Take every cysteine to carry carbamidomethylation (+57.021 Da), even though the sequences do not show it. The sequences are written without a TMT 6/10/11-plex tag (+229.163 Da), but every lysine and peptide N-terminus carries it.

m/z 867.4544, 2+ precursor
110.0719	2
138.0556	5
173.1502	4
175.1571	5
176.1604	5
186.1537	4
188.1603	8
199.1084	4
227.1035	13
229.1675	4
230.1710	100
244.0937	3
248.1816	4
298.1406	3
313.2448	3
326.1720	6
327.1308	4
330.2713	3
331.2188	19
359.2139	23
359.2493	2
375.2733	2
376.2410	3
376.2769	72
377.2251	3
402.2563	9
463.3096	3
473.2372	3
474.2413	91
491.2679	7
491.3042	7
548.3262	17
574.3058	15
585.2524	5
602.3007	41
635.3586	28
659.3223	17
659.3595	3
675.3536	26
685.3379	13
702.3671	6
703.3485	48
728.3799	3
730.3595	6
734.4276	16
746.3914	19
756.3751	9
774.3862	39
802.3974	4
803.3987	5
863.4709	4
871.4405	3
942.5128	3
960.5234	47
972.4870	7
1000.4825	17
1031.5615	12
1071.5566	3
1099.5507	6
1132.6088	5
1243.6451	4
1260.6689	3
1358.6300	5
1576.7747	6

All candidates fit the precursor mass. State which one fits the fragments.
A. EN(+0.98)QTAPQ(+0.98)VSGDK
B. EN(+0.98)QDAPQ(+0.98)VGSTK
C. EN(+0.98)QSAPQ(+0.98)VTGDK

A

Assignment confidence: confident, 99%
Fragment assignments: 376.2769 [y1], 491.3042 [y2], 548.3262 [y3], 635.3586 [y4], 734.4276 [y5], 863.4709 [y6], 960.5234 [y7], 1031.5615 [y8], 1132.6088 [y9], 1260.6689 [y10], 359.2139 [b1], 474.2413 [b2], 602.3007 [b3], 703.3485 [b4], 774.3862 [b5], 871.4405 [b6], 1000.4825 [b7], 1099.5507 [b8], 1358.6300 [b11], 359.2493 [y1-NH3], 942.5128 [y7-H2O], 685.3379 [b4-H2O], 756.3751 [b5-H2O], 331.2188 [a1], 574.3058 [a3], 675.3536 [a4], 746.3914 [a5], 972.4870 [a7], 1071.5566 [a8], 199.1084 [PQ(+0.98)-CO internal], 227.1035 [PQ(+0.98) internal], 244.0937 [N(+0.98)Q internal], 298.1406 [APQ(+0.98) internal], 326.1720 [PQ(+0.98)V internal], 585.2524 [PQ(+0.98)VSGD internal], 230.1710 [tag ion]